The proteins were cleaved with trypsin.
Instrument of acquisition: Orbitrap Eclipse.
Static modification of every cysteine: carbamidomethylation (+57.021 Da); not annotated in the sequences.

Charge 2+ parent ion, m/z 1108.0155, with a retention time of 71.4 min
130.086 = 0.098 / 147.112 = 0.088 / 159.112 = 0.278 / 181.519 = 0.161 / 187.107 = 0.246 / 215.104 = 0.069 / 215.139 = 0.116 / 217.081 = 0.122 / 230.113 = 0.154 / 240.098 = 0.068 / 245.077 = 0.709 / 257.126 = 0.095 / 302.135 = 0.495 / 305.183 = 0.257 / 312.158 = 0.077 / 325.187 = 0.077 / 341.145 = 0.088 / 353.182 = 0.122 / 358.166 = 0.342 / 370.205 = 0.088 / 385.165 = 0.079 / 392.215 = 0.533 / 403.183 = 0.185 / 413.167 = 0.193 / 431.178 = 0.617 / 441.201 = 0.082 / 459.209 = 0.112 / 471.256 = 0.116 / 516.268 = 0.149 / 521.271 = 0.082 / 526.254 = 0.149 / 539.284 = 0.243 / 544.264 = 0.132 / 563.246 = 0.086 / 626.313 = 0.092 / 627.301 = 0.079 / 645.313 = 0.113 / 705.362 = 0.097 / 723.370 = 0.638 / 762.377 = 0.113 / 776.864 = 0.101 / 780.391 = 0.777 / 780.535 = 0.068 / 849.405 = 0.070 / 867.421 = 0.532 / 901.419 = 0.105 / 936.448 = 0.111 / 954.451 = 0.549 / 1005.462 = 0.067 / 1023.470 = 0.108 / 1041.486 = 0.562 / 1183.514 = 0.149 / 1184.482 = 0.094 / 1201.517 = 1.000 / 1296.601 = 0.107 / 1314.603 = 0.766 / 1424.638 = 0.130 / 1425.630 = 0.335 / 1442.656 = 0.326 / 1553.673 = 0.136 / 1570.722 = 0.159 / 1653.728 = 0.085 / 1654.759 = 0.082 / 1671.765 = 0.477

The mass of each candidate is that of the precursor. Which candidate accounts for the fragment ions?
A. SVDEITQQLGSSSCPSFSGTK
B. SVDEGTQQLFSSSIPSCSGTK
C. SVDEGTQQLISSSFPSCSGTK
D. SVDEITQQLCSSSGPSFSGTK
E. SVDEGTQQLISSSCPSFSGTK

D, sequence SVDEITQQLCSSSGPSFSGTK. Match counts for b and y ions: 17 for A, 9 for B, 6 for C, 21 for D and 9 for E.

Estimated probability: 99%
Fragment ions: [(147.112, "y1"), (305.183, "y3"), (392.215, "y4"), (539.284, "y5"), (626.313, "y6"), (723.370, "y7"), (780.391, "y8"), (867.421, "y9"), (954.451, "y10"), (1041.486, "y11"), (1201.517, "y12"), (1314.603, "y13"), (1442.656, "y14"), (1570.722, "y15"), (1671.765, "y16"), (187.107, "b2"), (302.135, "b3"), (431.178, "b4"), (544.264, "b5"), (645.313, "b6"), (901.419, "b8"), (130.086, "y1-NH3"), (521.271, "y5-H2O"), (705.362, "y7-H2O"), (762.377, "y8-H2O"), (849.405, "y9-H2O"), (936.448, "y10-H2O"), (1023.470, "y11-H2O"), (1183.514, "y12-H2O"), (1184.482, "y12-NH3"), (1296.601, "y13-H2O"), (1424.638, "y14-H2O"), (1425.630, "y14-NH3"), (776.864, "y15-H2O++"), (413.167, "b4-H2O"), (526.254, "b5-H2O"), (627.301, "b6-H2O"), (159.112, "a2"), (403.183, "a4"), (516.268, "a5"), (215.104, "internal VD"), (215.139, "internal IT"), (217.081, "internal DE-CO"), (230.113, "internal TQ"), (245.077, "internal DE"), (257.126, "internal QQ"), (459.209, "internal DEIT"), (471.256, "internal ITQQ")]